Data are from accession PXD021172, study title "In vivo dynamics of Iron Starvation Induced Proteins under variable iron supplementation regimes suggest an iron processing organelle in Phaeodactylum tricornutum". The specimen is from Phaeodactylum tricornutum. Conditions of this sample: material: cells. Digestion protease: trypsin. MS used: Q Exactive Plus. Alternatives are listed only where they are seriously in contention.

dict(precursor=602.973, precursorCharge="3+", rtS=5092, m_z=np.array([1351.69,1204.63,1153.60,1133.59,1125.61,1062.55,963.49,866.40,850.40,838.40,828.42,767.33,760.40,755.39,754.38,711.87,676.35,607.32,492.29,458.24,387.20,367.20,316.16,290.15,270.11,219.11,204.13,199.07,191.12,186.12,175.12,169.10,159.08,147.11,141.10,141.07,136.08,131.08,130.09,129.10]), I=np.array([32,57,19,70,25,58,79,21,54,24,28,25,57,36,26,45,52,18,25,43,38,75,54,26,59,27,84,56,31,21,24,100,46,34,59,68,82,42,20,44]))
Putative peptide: unidentified